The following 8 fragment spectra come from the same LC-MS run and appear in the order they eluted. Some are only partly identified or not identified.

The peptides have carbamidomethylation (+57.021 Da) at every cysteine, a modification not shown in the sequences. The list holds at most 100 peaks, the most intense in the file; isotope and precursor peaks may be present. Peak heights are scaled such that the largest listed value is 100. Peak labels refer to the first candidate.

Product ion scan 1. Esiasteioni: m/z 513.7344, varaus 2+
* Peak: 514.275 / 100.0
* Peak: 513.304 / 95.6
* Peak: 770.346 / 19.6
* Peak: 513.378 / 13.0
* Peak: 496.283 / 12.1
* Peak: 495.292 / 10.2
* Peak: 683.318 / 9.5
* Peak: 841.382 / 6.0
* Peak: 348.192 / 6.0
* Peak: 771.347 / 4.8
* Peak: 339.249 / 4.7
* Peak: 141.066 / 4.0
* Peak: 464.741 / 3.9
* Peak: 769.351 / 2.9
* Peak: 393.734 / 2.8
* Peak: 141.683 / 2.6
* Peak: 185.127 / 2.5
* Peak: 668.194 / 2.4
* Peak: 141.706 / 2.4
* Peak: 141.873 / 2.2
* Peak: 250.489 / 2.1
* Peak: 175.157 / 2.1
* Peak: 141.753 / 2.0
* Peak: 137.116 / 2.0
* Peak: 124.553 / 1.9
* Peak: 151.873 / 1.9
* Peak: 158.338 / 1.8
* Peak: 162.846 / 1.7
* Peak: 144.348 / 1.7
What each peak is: 683.318: y7; 770.346: y8; 841.382: y9; 771.347: y8 isotope
First choice: GGAASGSDSADK(+4)
Estimated confidence: 0.75

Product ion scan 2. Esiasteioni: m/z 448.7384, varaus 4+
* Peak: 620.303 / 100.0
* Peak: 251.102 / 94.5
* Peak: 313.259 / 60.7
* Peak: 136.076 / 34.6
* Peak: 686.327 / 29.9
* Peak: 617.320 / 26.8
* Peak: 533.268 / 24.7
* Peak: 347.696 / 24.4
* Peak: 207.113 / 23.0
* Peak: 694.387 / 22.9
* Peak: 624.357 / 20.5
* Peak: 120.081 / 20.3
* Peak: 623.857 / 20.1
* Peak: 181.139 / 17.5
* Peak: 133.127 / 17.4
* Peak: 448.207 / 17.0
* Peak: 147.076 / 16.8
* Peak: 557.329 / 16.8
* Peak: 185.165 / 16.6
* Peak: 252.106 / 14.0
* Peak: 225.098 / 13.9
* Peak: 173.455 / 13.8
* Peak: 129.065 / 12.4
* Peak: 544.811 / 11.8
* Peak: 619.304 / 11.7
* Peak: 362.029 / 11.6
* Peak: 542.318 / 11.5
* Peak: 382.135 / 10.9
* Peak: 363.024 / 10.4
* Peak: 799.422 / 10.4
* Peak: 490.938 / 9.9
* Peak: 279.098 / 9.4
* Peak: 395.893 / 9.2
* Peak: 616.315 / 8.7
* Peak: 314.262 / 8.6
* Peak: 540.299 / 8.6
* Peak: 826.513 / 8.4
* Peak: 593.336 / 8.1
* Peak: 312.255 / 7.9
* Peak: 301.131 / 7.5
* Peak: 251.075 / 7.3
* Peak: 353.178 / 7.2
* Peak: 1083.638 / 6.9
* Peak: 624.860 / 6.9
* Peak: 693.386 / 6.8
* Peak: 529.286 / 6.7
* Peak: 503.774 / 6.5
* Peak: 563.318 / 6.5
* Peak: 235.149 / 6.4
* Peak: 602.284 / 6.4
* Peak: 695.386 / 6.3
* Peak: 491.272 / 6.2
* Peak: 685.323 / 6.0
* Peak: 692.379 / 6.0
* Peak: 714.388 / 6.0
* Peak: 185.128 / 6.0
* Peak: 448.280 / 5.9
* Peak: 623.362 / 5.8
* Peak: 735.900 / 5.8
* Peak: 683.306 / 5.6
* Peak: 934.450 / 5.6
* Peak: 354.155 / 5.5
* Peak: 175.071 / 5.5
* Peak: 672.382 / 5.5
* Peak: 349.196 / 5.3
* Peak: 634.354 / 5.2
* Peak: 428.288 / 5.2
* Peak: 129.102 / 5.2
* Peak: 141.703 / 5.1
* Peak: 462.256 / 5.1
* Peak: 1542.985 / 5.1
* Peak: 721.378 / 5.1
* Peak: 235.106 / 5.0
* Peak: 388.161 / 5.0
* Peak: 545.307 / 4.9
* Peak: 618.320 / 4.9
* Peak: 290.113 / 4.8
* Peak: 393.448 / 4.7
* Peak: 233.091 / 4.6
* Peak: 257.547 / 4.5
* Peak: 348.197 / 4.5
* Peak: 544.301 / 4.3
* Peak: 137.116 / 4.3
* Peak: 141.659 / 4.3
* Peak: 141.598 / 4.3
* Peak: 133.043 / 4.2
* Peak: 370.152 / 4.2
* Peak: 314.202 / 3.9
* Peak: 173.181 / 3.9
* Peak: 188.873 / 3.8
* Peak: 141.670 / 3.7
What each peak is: 181.139: y1; 313.259: y2; 428.288: y3; 557.329: y4; 694.387: y5; 347.696: y5++; 826.513: y6; 1083.638: y9; 542.318: y9++; 623.857: y10++; 692.379: y11++; 735.900: y12++; 490.938: y12+++; 175.071: b2; 540.299: y4-NH3; 147.076: a2; 370.152: internal SHY-H2O; 382.135: internal HED; 388.161: internal SHY; 120.081: F immonium; 136.076: Y immonium; 314.262: y2 isotope; 348.197: y5++ isotope; 491.272: y12+++ isotope; 624.357: y10++ isotope; 624.860: y10++ 2nd isotope; 695.386: y5 isotope
First choice: SSFSHYSGLK(+4)HEDK(+4)R(+6)
Estimated confidence: 0.99
PTMs: a SILAC label on K10, a SILAC label on K14 and a heavy SILAC label on R15
Calculated monoisotopic mass: 1790.9247 Da
Precursor error: -0.1 ppm
Intensity explained: 34%
Backbone bonds with an ion: 11 of 14
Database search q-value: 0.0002

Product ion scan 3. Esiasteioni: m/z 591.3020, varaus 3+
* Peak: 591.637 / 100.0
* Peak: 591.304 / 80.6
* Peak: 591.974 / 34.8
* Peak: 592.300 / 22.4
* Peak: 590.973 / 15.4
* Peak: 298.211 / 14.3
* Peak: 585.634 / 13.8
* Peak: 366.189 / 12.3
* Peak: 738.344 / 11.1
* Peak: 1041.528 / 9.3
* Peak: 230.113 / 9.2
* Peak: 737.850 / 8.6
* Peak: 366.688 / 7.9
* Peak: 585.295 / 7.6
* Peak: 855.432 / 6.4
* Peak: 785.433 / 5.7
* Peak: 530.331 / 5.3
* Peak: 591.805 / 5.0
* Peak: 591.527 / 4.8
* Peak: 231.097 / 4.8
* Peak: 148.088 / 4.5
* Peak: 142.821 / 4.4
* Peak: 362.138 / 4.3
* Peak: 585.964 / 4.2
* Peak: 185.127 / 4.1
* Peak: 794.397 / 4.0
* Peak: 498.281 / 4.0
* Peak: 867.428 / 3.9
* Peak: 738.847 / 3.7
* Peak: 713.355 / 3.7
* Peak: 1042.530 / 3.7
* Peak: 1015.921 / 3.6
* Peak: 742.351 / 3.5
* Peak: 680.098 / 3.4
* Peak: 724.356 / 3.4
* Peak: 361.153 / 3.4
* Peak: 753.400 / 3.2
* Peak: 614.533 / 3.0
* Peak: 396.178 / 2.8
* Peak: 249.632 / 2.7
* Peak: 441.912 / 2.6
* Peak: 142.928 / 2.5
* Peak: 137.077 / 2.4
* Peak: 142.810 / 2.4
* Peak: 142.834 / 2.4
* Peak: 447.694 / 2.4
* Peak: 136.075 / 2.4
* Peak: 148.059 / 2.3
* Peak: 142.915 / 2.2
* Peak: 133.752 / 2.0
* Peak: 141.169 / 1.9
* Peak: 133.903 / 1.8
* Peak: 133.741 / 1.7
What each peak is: no assignments
First choice: no confident match

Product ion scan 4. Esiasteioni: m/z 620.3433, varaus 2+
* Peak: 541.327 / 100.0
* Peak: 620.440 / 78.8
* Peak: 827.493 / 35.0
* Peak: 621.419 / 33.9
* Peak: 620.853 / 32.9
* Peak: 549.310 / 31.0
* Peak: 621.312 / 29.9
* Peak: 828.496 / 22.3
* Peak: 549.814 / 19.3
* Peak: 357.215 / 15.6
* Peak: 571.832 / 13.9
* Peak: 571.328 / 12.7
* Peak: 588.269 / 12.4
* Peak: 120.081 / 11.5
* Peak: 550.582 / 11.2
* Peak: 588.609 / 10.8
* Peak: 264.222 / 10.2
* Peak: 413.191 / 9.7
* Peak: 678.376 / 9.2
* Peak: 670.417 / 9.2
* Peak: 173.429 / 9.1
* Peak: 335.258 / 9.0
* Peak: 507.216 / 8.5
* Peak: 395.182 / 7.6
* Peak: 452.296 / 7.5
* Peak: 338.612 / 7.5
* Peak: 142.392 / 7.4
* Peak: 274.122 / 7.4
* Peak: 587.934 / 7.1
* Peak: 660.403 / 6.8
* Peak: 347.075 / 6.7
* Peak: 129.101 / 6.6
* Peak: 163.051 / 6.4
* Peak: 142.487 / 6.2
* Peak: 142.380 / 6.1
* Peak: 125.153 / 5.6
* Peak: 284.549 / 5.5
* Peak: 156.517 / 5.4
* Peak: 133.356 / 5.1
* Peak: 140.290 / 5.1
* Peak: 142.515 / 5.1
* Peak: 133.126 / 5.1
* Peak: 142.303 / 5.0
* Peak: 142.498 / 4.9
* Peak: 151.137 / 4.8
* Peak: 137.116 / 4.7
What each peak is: 151.137: y1; 264.222: y2; 827.493: y7; 413.191: b3; 133.126: y1-H2O; 357.215: y6-NH3++; 395.182: b3-H2O; 120.081: F immonium; 828.496: y7 isotope
First choice: FQHPSHELLK(+4)
Estimated confidence: 0.40

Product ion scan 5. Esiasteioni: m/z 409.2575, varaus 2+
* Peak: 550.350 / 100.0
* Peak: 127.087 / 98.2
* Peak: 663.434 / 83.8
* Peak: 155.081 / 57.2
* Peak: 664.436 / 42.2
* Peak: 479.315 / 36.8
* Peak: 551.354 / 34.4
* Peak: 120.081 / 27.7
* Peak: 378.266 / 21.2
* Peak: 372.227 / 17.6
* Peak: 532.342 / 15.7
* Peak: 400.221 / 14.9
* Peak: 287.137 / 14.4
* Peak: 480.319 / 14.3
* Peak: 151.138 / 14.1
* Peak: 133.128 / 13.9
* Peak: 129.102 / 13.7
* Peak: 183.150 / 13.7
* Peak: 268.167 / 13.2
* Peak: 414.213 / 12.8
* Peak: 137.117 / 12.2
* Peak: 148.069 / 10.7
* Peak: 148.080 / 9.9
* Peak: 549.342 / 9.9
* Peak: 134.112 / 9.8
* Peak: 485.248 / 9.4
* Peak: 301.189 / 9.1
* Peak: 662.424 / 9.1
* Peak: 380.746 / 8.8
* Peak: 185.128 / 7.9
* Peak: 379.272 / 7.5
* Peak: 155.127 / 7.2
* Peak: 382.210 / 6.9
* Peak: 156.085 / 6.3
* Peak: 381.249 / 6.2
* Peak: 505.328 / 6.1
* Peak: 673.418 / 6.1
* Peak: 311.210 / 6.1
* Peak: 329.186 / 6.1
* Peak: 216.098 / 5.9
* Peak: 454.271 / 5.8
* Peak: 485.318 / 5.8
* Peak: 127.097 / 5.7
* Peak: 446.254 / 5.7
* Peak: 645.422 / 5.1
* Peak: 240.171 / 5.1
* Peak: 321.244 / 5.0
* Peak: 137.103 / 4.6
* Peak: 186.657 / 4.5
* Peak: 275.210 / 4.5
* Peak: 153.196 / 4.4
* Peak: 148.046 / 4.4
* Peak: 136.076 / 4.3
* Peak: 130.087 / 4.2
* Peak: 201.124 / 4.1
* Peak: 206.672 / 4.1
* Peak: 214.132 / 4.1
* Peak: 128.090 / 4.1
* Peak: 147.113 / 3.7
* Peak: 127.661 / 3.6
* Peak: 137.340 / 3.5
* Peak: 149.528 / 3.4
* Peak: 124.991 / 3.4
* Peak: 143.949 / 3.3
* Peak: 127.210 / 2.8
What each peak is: 151.138: y1; 321.244: y3; 378.266: y4; 479.315: y5; 550.350: y6; 663.434: y7; 380.746: y8++; 155.081: b2; 268.167: b3; 133.128: y1-H2O; 134.112: y1-NH3; 532.342: y6-H2O; 645.422: y7-H2O; 127.087: a2; 240.171: a3; 185.128: internal LA; 216.098: internal TGG; 287.137: internal ATGG; 156.085: b2 isotope; 379.272: y4 isotope; 381.249: y8++ isotope; 480.319: y5 isotope; 551.354: y6 isotope; 664.436: y7 isotope
First choice: GPLATGGIK(+4)
Estimated confidence: 0.99
PTMs: a SILAC label on K9
Calculated monoisotopic mass: 816.5007 Da
Precursor error: -0.3 ppm
Intensity explained: 67%
Backbone bonds with an ion: 7 of 8
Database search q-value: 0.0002

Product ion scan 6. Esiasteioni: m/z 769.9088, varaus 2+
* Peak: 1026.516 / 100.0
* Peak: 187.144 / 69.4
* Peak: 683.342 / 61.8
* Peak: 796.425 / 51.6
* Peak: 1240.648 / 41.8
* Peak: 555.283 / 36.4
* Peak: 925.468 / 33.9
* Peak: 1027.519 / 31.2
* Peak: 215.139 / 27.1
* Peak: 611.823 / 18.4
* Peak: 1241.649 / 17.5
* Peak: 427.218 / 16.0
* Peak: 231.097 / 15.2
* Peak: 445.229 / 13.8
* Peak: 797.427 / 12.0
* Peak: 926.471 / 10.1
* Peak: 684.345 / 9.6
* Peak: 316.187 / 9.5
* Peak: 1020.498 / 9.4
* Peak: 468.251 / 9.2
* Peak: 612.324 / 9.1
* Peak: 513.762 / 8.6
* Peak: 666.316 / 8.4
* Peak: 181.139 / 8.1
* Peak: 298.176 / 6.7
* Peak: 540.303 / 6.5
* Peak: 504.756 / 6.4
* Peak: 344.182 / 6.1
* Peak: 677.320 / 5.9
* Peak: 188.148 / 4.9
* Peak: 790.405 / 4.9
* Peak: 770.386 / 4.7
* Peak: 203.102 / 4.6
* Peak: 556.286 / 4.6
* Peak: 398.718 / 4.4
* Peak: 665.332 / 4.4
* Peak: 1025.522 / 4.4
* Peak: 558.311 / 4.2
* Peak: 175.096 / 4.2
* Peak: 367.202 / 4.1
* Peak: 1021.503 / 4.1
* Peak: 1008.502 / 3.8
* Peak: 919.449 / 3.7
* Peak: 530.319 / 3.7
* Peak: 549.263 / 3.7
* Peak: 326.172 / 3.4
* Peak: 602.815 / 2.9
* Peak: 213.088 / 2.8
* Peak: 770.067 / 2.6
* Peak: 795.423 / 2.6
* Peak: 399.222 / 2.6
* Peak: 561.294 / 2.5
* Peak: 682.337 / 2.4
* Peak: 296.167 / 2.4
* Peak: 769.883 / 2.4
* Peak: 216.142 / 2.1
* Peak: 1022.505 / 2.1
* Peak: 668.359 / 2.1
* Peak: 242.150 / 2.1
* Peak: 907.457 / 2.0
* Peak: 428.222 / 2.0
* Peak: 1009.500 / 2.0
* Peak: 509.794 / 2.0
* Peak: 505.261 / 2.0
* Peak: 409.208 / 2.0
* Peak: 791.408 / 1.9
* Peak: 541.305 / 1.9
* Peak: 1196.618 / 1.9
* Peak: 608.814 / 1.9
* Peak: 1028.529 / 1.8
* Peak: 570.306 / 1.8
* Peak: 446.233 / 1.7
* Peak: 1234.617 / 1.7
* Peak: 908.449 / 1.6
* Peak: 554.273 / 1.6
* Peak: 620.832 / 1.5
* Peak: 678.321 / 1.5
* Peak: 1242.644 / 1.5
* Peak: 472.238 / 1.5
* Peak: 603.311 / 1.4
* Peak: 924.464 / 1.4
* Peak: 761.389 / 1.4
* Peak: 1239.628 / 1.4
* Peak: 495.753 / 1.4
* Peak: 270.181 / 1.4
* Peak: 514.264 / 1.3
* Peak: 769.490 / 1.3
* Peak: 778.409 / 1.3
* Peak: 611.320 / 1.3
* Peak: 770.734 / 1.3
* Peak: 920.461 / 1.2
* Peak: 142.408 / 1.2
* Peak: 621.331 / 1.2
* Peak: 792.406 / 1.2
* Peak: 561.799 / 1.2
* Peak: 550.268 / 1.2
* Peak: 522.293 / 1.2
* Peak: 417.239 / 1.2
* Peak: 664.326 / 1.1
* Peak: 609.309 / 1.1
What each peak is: no assignments
First choice: no reliable match

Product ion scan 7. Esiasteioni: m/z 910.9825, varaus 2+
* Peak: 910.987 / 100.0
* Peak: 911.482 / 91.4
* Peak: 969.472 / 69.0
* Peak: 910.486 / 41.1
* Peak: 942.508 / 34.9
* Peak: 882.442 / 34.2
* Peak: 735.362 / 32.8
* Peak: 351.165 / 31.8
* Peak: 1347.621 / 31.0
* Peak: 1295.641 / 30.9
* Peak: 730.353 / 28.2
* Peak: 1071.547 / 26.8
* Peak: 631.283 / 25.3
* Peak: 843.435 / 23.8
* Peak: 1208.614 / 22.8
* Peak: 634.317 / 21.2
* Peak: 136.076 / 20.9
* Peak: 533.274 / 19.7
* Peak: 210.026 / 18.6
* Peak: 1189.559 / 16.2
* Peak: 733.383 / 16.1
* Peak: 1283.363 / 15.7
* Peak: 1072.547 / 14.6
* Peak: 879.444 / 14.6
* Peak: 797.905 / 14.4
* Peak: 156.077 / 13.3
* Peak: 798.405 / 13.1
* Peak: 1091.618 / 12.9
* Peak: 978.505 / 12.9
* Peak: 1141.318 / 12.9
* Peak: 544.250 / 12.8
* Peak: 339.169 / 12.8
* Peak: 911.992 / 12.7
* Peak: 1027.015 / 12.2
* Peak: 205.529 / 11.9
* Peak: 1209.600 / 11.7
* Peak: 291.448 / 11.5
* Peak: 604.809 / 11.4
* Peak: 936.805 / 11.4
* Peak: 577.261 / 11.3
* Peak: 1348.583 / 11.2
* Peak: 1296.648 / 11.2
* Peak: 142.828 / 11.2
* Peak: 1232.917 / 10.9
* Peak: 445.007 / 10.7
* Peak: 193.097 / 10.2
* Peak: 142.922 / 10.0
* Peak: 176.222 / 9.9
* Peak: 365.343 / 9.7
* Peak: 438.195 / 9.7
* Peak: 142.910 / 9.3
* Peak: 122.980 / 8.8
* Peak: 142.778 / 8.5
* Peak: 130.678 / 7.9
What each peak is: 544.250: y5; 631.283: y6; 730.353: y7; 843.435: y8; 942.508: y9; 1071.547: y10; 1208.614: y11; 604.809: y11++; 1295.641: y12; 733.383: y14++; 797.905: y15++; 879.444: b8; 1091.618: b10; 910.987: precursor++; 798.405: y15++ isotope; 911.482: precursor++ isotope; 911.992: precursor++ 2nd isotope; 1072.547: y10 isotope; 1296.648: y12 isotope
First choice: LIEGLSHEVIVSAACGR(+10)
Estimated confidence: 0.99
PTMs: a heavy SILAC label on R17
Calculated monoisotopic mass: 1819.9490 Da
Precursor error: +0.8 ppm
Intensity explained: 46%
Backbone bonds with an ion: 10 of 16
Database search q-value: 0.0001

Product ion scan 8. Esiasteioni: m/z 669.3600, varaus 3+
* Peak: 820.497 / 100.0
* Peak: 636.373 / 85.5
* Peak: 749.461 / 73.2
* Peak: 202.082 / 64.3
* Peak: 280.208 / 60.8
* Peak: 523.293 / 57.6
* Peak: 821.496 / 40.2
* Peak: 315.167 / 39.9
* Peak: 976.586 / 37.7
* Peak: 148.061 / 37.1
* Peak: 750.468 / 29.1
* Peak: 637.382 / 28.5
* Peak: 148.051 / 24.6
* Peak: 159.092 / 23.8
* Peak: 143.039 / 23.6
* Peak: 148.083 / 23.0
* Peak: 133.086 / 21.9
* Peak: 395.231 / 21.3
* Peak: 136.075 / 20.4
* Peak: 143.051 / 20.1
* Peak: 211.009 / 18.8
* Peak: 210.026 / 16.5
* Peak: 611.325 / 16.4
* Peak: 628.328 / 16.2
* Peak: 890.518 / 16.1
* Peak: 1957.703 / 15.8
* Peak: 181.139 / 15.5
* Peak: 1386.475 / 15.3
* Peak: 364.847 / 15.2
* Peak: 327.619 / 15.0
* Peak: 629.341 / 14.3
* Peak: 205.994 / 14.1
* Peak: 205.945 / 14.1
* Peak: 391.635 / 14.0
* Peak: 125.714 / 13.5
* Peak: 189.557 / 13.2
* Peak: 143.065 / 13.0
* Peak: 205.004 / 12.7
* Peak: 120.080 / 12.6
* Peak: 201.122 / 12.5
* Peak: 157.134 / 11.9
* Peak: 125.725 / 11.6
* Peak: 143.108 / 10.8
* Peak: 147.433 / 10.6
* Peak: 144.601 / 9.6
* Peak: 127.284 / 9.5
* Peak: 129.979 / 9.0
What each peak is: 181.139: y1; 280.208: y2; 395.231: y3; 523.293: y4; 636.373: y5; 749.461: y6; 820.497: y7; 976.586: y9; 202.082: b2; 315.167: b3; 628.328: b6; 159.092: W immonium; 637.382: y5 isotope; 750.468: y6 isotope; 821.496: y7 isotope
First choice: SNILEAWSEGVALLQDVR(+6)
Estimated confidence: 0.99
PTMs: a heavy SILAC label on R18
Calculated monoisotopic mass: 2005.0576 Da
Precursor error: +0.3 ppm
Intensity explained: 58%
Backbone bonds with an ion: 11 of 17
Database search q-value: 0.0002

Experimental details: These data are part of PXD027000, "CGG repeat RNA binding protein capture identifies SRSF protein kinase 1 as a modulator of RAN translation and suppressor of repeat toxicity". The sample is from Homo sapiens. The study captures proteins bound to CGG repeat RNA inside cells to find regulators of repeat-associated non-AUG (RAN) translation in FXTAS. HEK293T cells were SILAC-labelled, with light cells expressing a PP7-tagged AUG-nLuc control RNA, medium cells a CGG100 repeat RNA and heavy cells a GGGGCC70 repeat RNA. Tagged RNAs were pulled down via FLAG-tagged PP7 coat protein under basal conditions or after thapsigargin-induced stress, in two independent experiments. Triplex SILAC HEK293T, PP7-tagged RNA baits captured with PCP-3xFLAG on M2 FLAG beads; on-bead DTT reduction and trypsin digestion; 50 cm PepMap C18 nano-LC, 180 min gradient; Orbitrap Fusion. Recorded for this sample: strain: HEK293T; material: cells; extract: FLAG pull-down of PP7-tagged RNA. Digestion protease: trypsin. Instrument and fragmentation method: Orbitrap Fusion, HCD.